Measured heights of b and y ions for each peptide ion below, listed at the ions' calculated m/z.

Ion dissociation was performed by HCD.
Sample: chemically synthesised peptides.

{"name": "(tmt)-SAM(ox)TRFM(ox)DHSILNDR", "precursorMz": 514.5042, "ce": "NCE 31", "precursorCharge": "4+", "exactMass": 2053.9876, "peaks": {"517.27": [999, "y4"], "717.39": [546, "y6"], "630.36": [523, "y5"], "175.12": [383, "y1"], "475.89": [314, "b10^3"], "404.19": [302, "y3"], "601.28": [279, "b8^2"], "446.88": [267, "b9^3"], "669.81": [151, "b9^2"], "713.33": [105, "b10^2"], "427.73": [93, "y7^2"], "627.63": [93, "b14^3"], "388.24": [46, "b2"], "507.58": [46, "y12^3"], "513.58": [46, "b11^3"], "290.15": [35, "y2"], "543.77": [35, "b7^2"], "259.14": [23, "y4^2"], "359.20": [23, "y6^2"], "396.72": [23, "b5^2"], "473.90": [23, "y11^3"], "485.24": [23, "y8^2"], "535.27": [23, "b3"], "551.28": [23, "b12^3"], "589.29": [23, "b13^3"], "769.87": [23, "b11^2"], "315.68": [12, "y5^2"], "632.29": [12, "y10^2"]}}

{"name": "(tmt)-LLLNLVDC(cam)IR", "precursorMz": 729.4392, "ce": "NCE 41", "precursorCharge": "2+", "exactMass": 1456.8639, "peaks": {"448.23": [999, "y3"], "343.25": [789, "b1"], "683.47": [709, "b4"], "456.34": [589, "b2"], "175.12": [539, "y1"], "569.42": [320, "b3"], "796.55": [300, "b5"], "1115.62": [250, "y9"], "1002.54": [210, "y8"], "1010.64": [180, "b7"], "889.46": [170, "y7"], "563.26": [110, "y4"], "288.20": [100, "y2"], "662.33": [80, "y5"], "775.41": [80, "y6"], "895.62": [70, "b6"], "1170.68": [20, "b8"]}}

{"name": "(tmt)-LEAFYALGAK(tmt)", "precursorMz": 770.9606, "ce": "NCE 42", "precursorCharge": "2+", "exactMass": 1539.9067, "peaks": {"472.30": [999, "b2"], "543.33": [789, "b3"], "504.33": [639, "y3"], "690.40": [639, "b4"], "343.25": [529, "b1"], "376.28": [500, "y1"], "853.47": [440, "b5"], "924.50": [370, "b6"], "617.42": [340, "y4"], "688.46": [300, "y5"], "447.31": [200, "y2"], "851.52": [180, "y6"], "1037.59": [90, "b7"], "998.59": [80, "y7"], "1094.61": [80, "b8"], "1069.62": [70, "y8"], "1198.67": [50, "y9"], "1165.65": [20, "b9"]}}

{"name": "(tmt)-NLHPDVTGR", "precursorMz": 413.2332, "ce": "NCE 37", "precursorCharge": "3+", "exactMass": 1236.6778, "peaks": {"344.21": [999, "b1"], "457.30": [849, "b2"], "547.28": [659, "y5"], "432.26": [579, "y4"], "644.34": [410, "y6"], "333.19": [180, "y3"], "175.12": [170, "y1"], "594.36": [150, "b3"], "322.67": [120, "y6^2"], "403.72": [70, "b5^2"], "232.14": [60, "y2"], "297.68": [40, "b3^2"]}}

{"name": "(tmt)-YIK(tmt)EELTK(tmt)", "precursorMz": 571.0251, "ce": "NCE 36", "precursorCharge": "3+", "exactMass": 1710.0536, "peaks": {"561.33": [999, "b5^2"], "393.23": [669, "b1"], "659.92": [639, "y7^2"], "496.81": [569, "b4^2"], "477.32": [559, "y2"], "603.38": [519, "y6^2"], "590.41": [509, "y3"], "376.28": [500, "y1"], "617.88": [350, "b6^2"], "719.45": [320, "y4"], "506.32": [310, "b2"], "848.49": [220, "y5"], "432.29": [210, "b3^2"], "668.40": [210, "b7^2"], "1121.66": [70, "b5"], "1234.74": [40, "b6"], "992.62": [30, "b4"], "1205.75": [20, "y6"], "1335.79": [20, "b7"], "863.58": [10, "b3"]}}

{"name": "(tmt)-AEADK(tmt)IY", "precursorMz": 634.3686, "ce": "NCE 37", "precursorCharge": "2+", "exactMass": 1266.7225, "peaks": {"616.31": [999, "b4"], "652.42": [769, "y3"], "487.29": [430, "b5^2"], "430.25": [350, "b2"], "543.83": [300, "b6^2"], "838.49": [260, "y5"], "967.53": [260, "y6"], "301.21": [220, "b1"], "501.29": [160, "b3"], "767.45": [100, "y4"]}}

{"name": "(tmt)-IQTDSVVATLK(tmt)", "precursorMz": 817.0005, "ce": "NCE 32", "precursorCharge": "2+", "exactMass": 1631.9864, "peaks": {"687.39": [999, "b4"], "376.28": [979, "y1"], "343.25": [959, "b1"], "661.44": [679, "y4"], "873.49": [579, "b6"], "946.61": [559, "y7"], "471.31": [549, "b2"], "590.41": [539, "y3"], "760.51": [519, "y5"], "972.56": [500, "b7"], "489.36": [430, "y2"], "774.42": [380, "b5"], "1043.59": [330, "b8"], "1290.75": [320, "y10"], "1162.69": [240, "y9"], "1144.64": [200, "b9"], "572.36": [170, "b3"], "1061.64": [170, "y8"], "859.58": [130, "y6"], "1257.73": [100, "b10"]}}

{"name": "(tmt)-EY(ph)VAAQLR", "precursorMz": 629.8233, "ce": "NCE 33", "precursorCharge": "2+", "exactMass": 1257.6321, "peaks": {"175.12": [999, "y1"], "772.35": [310, "b4"], "843.39": [300, "b5"], "971.44": [300, "b6"], "288.20": [270, "y2"], "359.21": [250, "b1"], "701.31": [190, "b3"], "416.26": [180, "y3"], "487.30": [150, "y4"], "1084.53": [150, "b7"], "602.24": [130, "b2"], "558.34": [120, "y5"], "900.43": [100, "y7"], "657.40": [80, "y6"]}}